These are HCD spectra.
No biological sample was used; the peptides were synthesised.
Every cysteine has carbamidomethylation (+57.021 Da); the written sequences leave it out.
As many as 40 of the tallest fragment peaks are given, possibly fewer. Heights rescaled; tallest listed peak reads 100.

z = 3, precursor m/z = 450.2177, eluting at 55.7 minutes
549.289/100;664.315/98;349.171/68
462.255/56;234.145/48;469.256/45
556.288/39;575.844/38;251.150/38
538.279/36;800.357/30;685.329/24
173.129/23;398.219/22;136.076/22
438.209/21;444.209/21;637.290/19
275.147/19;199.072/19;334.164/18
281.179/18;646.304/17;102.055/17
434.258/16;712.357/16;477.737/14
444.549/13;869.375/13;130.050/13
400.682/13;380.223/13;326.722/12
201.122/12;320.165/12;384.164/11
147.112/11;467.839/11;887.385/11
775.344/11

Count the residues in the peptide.
Peptide length = 12 residues.

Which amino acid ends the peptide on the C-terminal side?
It is lysine (K).

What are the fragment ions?
147.112: y1+
234.145: y2+
349.171: y3+
462.255: y4+
549.289: y5+
275.147: y5++
664.315: y6+
251.150: b2+
398.219: b3+
469.256: b4+
556.288: b5+
685.329: b6+
800.357: b7+
400.682: b7++
887.385: b8+
646.304: y6-H2O+
775.344: y7-H2O+
538.279: b5-H2O+
334.164: b6-H2O++
869.375: b8-H2O+
444.209: precursor-H2O+++
173.129: int. SL-CO
201.122: int. SL
102.055: imm E

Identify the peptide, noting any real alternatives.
{"LHFASEDSLDSK": "99%"}

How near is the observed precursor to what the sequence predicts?
Calculation gives m/z 450.2175, hence an error of +0.5 ppm.

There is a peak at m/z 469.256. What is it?
The peak at m/z 469.256 is b4+: the first 4 residues (LHFA), charge 1+.

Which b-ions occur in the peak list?
b2, b3, b4, b5, b6, b7 and b8.

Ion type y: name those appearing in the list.
y1, y2, y3, y4, y5 and y6.